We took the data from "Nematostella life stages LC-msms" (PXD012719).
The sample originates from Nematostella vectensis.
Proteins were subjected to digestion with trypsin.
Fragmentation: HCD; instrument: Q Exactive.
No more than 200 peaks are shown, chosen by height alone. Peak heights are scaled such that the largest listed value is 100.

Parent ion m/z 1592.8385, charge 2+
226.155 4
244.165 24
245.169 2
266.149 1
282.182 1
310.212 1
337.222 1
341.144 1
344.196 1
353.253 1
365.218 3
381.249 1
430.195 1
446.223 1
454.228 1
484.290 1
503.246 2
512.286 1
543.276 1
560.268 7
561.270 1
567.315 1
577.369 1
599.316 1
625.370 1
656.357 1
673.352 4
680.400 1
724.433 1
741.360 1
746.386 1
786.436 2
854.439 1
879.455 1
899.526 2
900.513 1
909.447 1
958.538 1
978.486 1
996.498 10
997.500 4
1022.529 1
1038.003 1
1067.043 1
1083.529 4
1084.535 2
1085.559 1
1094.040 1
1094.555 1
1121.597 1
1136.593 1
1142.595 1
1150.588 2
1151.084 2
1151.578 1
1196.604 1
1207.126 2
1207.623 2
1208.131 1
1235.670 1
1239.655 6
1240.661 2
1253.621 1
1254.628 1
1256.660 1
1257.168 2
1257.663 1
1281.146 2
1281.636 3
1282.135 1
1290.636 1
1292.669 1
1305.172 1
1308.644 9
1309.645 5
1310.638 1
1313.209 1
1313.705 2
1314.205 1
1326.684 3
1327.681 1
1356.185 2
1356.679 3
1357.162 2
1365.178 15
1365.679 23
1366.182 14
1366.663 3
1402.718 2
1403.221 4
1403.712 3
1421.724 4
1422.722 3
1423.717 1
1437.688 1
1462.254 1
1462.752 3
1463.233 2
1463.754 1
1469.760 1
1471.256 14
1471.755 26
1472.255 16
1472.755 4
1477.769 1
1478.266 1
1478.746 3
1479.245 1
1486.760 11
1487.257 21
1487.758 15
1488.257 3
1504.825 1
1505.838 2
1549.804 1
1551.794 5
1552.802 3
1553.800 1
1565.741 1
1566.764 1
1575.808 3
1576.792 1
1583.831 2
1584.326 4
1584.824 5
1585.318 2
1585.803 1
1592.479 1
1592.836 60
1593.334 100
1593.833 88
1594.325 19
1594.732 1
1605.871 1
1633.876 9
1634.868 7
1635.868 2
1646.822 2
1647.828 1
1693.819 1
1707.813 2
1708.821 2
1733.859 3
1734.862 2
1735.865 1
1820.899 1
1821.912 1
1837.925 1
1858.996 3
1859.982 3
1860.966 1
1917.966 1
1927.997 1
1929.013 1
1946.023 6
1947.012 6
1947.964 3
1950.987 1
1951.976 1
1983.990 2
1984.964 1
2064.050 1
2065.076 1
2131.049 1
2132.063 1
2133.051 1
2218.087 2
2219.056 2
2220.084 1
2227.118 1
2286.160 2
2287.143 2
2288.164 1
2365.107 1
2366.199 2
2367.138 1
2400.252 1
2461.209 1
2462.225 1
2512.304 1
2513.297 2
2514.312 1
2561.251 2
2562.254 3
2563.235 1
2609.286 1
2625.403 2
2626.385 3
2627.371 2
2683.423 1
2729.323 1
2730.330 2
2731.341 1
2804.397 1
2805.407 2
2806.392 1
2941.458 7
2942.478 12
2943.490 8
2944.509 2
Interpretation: LVPAPVFSFYLNREPGASPGGELLLGGSDPK
ID confidence: 0.99
Mods: none
Chemical formula: C147H226N36O43
Precursor error: +0.6 ppm
Share of listed intensity explained: 72%
Source protein: Peptidase A1 domain-containing protein (NEMVEDRAFT_v1g81470, A7RH56)
Taxon: Nematostella vectensis
Observed mass: 3183.662 Da
Assignments:
mz,ion
1593.334,prec^2 M+1
1593.833,prec^2 M+2
1592.836,prec^2
1471.755,b29^2 M+1
244.165,y2
1487.257,y29^2 M+1
1594.325,prec^2 M+3
1472.255,b29^2 M+2
1487.758,y29^2 M+2
1471.256,b29^2
2942.478,b29 M+1
1486.760,y29^2
1633.876,b14
2943.490,b29 M+2
1634.868,b14 M+1
2941.458,b29
560.268,y6
1946.023,b18
1947.012,b18 M+1
1239.655,y13
1551.794,y17
1584.824,prec-17^2 M+1
1472.755,b29^2 M+3
1584.326,prec-17^2
673.352,y7
1403.221,y27^2 M+1
226.155,y2-18
365.218,int. VPAP
1858.996,b17
1552.802,y17 M+1
1462.752,b29-17^2
1488.257,y29^2 M+3
1403.712,y27^2 M+2
1326.684,y14
786.436,y8
1585.318,prec-17^2 M+2
1635.868,b14 M+2
1402.718,y27^2
1240.661,y13 M+1
245.169,y2 M+1
899.526,y9
503.246,y5
2625.403,b25
1257.168,b24^2 M+1
1313.705,b25^2 M+1
2944.509,b29 M+3
1505.838,b13 M+1
2513.297,b24 M+1
2805.407,y27 M+1
2286.160,b22
1583.831,prec-18^2
1313.209,b25^2
512.286,int. PAPVF
1504.825,b13
1478.266,y29-18^2 M+1
310.212,b3
567.315,int. PGGELL
724.433,b7
1327.681,y14 M+1
1950.987,y20
2512.304,b24
344.196,int. PVF
561.270,y6 M+1
1605.871,a14
1257.663,b24^2 M+2
381.249,b4
2064.050,y21
2462.225,y24 M+1
1477.769,y29-18^2
1256.660,b24^2
599.316,int. PAPVFS
1927.997,b18-18
1121.597,b10
1314.205,b25^2 M+2
454.228,int. PGGEL
2804.397,y27
2461.209,y24
2806.392,y27 M+2
1142.595,y12
1951.976,y20 M+1
1553.800,y17 M+2
958.538,b9
1462.254,b29-18^2
2514.312,b24 M+2
266.149,int. PAP
2227.118,y22
577.369,b6
341.144,int. PGGE
446.223,y4
741.360,int. PVFSFY
353.253,a4
1929.013,b18-18 M+1